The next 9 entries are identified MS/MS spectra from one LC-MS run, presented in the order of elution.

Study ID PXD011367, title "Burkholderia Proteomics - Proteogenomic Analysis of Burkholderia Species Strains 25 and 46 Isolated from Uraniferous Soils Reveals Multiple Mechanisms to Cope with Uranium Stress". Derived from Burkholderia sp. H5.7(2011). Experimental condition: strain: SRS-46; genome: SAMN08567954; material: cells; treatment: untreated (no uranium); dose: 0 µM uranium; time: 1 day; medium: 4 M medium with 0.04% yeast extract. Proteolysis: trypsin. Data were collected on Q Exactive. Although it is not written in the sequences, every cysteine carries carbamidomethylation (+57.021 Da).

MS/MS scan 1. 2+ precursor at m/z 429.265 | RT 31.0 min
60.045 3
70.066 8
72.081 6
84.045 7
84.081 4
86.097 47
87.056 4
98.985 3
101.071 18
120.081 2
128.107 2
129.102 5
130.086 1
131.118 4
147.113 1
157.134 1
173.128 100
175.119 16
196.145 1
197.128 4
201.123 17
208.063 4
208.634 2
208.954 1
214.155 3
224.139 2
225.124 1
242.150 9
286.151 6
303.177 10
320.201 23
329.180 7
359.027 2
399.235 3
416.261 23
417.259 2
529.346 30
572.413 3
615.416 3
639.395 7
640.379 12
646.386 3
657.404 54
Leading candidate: SIQILQR - 99%
Backbone bonds with an ion: 5 of 6
Stretches of unproven order: S1-I2
Interpreted peaks: a1 at 60.05, Q-NH3 immonium at 84.05, L/I immonium at 86.10, Q immonium at 101.07, a2 at 173.13, y1 at 175.12, b2 at 201.12, int(IQ-CO) at 214.16, int(IQ) at 242.15, y2-NH3 at 286.15, y2 at 303.18, b3 at 329.18, y3-NH3 at 399.24, y3 at 416.26, y4 at 529.35, y5-NH3 at 640.38, y5 at 657.40

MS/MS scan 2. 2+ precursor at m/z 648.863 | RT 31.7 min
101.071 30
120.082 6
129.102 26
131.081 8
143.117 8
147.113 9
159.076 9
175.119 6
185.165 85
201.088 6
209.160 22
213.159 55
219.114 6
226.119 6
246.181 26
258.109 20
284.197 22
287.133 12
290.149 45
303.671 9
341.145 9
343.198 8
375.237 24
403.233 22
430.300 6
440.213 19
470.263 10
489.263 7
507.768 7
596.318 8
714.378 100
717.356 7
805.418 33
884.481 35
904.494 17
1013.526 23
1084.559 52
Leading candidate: VIAEGLPQDVQK - 98%
Backbone bonds with an ion: 7 of 11
Stretches of unproven order: V1-I2, P7-Q8, D9-Q11
Interpreted peaks: Q immonium at 101.07, y1-H2O at 129.10, y1 at 147.11, a2 at 185.17, int(AE) at 201.09, b2 at 213.16, int(PQ) at 226.12, int(AEG) at 258.11, b3 at 284.20, int(PQD) at 341.15, int(PQDV) at 440.21, b5 at 470.26, y4 at 489.26, y6 at 714.38, y8 at 884.48, y9 at 1013.53, y10 at 1084.56

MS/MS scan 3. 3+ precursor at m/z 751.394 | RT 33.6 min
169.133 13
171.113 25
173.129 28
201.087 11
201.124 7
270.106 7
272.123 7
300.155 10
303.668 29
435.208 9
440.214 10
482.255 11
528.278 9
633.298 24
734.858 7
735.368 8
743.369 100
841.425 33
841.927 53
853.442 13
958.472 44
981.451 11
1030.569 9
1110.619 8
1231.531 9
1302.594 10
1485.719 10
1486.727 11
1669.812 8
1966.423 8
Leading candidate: VAEASIPVPNTSKPEVPTCQK - 90%
Backbone bonds with an ion: 7 of 20
Stretches of unproven order: V1-A2, A4-I6, P7-V8, P9-K13, P14-V16, P17-T18, C19-K21
Interpreted peaks: b2 at 171.11, int(SI-CO) at 173.13, int(AE) at 201.09, int(SI) at 201.12, int(AEA) at 272.12, b3 at 300.16, y3 at 435.21, b5-H2O at 440.21, int(PNTSK) at 528.28, y5 at 633.30, y13-NH3(2+) at 734.86, y13(2+) at 743.37, y15(2+) at 841.43, y15(2+) M+1 at 841.93, y8 at 958.47, y13 at 1485.72, y13 M+1 at 1486.73

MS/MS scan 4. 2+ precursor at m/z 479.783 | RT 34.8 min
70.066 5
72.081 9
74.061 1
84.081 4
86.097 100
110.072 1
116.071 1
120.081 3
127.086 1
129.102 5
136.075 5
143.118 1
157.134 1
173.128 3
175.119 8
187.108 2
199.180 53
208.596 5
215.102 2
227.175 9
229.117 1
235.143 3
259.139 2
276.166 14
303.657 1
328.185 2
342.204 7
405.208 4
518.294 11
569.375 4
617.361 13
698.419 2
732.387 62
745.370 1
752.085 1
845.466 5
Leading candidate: LIDVIETR - 99%
Backbone bonds with an ion: 7 of 7
Stretches of unproven order: none
Interpreted peaks: V immonium at 72.08, T immonium at 74.06, L/I immonium at 86.10, y1 at 175.12, int(DV-CO) at 187.11, a2 at 199.18, int(DV) at 215.10, b2 at 227.18, int(ID) at 229.12, y2-NH3 at 259.14, y2 at 276.17, int(IDV) at 328.19, b3 at 342.20, y3 at 405.21, y4 at 518.29, y5 at 617.36, y6 at 732.39, y7 at 845.47

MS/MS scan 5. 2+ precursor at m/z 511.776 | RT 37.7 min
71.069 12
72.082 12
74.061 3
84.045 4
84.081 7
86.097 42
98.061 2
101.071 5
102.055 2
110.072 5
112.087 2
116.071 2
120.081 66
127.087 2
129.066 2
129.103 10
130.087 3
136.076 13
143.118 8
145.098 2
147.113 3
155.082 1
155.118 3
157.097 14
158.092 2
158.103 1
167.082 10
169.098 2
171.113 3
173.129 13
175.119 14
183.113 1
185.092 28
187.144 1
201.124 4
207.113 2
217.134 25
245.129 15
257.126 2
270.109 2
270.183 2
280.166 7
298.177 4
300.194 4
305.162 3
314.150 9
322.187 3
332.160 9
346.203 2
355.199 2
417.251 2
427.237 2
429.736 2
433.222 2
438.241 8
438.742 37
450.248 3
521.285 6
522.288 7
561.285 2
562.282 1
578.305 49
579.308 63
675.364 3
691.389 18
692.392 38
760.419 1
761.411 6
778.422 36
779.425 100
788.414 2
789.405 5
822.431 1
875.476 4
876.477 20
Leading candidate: FPSIGAQFR - 99%
Backbone bonds with an ion: 8 of 8
Stretches of unproven order: none
Interpreted peaks: Q-NH3 immonium at 84.05, L/I immonium at 86.10, Q immonium at 101.07, R-NH3 immonium at 112.09, F immonium at 120.08, y1-NH3 at 158.09, y1 at 175.12, a2 at 217.13, b2 at 245.13, int(GAQ) at 257.13, int(PSI-H2O) at 280.17, int(PSI) at 298.18, y2-NH3 at 305.16, b3-H2O at 314.15, y2 at 322.19, b3 at 332.16, int(PSIG) at 355.20, b4-H2O at 427.24, y3-NH3 at 433.22, y8(2+) at 438.24, y3 at 450.25, y4 at 521.29, y5 at 578.31, y6 at 691.39, y7 at 778.42, y8 at 875.48

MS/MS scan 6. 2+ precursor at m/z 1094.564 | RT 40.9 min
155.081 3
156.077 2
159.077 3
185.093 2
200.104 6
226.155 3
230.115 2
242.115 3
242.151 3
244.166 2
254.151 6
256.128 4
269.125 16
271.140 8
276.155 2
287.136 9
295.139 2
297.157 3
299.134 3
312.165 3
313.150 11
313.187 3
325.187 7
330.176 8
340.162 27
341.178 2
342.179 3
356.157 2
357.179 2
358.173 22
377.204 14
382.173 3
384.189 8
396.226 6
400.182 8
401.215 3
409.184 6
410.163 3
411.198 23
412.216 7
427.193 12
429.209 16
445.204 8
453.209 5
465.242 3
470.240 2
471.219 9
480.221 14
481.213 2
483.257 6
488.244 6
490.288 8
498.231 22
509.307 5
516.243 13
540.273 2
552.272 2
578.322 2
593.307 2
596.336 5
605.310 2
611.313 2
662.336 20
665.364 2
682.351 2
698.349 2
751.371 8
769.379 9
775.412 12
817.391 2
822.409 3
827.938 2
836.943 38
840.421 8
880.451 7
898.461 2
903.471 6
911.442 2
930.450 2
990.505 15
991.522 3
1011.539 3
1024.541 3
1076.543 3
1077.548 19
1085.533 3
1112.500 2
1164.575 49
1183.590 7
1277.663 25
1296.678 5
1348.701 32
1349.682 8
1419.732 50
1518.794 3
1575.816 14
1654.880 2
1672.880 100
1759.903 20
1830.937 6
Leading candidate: SAAGAASPGVAALSSSQLGDITEK - 99%
Backbone bonds with an ion: 21 of 23
Stretches of unproven order: S1-A2, E23-K24
Interpreted peaks: int(PG) at 155.08, b2 at 159.08, int(SP) at 185.09, int(AAG) at 200.10, b3 at 230.12, int(SPG) at 242.12, int(QL) at 242.15, int(PGV) at 254.15, int(ASP) at 256.13, b4-H2O at 269.13, int(AAGA) at 271.14, y2 at 276.16, b4 at 287.14, int(ASPG) at 313.15, int(PGVA) at 325.19, a5 at 330.18, b5-H2O at 340.16, b5 at 358.17, y3 at 377.20, int(PGVAA) at 396.23, a6 at 401.22, b6-H2O at 411.20, b6 at 429.21, a7 at 488.24, y4 at 490.29, b7-H2O at 498.23, int(PGVAAL) at 509.31, b7 at 516.24, y5 at 605.31, y6 at 662.34, b10-H2O at 751.37, b10 at 769.38, y7 at 775.41, b11-H2O at 822.41, y17-H2O(2+) at 827.94, y17(2+) at 836.94, b11 at 840.42, y18(2+) at 880.45, y8 at 903.47, b12 at 911.44, y9 at 990.51, b13 at 1024.54, y10 at 1077.55, precursor-H2O(2+) at 1085.53, y11 at 1164.58, y12 at 1277.66, y13 at 1348.70, y14 at 1419.73, y15 at 1518.79, y16 at 1575.82, y17-H2O at 1654.88, y17 at 1672.88, y18 at 1759.90, y19 at 1830.94

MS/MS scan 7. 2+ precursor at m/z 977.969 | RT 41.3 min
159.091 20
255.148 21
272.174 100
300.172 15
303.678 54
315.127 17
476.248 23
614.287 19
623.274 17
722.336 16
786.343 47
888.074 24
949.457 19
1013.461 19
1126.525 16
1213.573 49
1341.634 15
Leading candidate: WIDQAQSLNIYM[+15.9949]GGASGK - 90%
Backbone bonds with an ion: 7 of 17
Stretches of unproven order: W1-I2, D3-A5, S7-L8, N9-I10, G13-K18
Interpreted peaks: W immonium at 159.09, a2 at 272.17, b2 at 300.17, int(DQA) at 315.13, y6 at 476.25, b5 at 614.29, y7 at 623.27, y8-CH4SO at 722.34, y8 at 786.34, y10 at 1013.46, y12 at 1213.57, y13 at 1341.63

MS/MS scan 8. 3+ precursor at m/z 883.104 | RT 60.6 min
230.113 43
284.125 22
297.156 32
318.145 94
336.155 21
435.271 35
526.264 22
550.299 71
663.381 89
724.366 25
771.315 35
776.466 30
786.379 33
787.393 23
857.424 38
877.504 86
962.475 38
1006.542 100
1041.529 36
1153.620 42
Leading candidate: STFIAGFPGETEEQFETLLDFIR - 90%
Backbone bonds with an ion: 7 of 22
Stretches of unproven order: S1-F3, I4-F7, P8-Q14, F15-T17, F21-R23
Interpreted peaks: int(PGE) at 284.13, b3-H2O at 318.15, b3 at 336.16, y3 at 435.27, y4 at 550.30, y5 at 663.38, b7 at 724.37, y6 at 776.47, y16(2+) at 962.48, y9 at 1153.62

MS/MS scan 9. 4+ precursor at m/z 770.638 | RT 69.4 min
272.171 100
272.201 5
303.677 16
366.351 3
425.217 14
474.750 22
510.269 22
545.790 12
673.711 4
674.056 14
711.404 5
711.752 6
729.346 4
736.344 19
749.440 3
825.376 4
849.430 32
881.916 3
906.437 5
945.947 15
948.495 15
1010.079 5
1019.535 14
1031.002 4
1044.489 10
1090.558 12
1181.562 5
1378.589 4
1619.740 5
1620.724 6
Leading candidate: DAHPMAILVAAVGALSAFYHDSLDINDPR - 90%
Backbone bonds with an ion: 12 of 28
Stretches of unproven order: D1-I7, G13-A14, S16-Y19, D21-L23, D24-D27, P28-R29
Interpreted peaks: y2 at 272.17, b8(2+) at 425.22, b9(2+) at 474.75, b10(2+) at 510.27, b11(2+) at 545.79, y6 at 729.35, b7 at 736.34, y14(2+) at 825.38, b8 at 849.43, y15(2+) at 881.92, y17(2+) at 945.95, b9 at 948.50, b10 at 1019.54, y19(2+) at 1031.00, y9 at 1044.49, b11 at 1090.56, y10 at 1181.56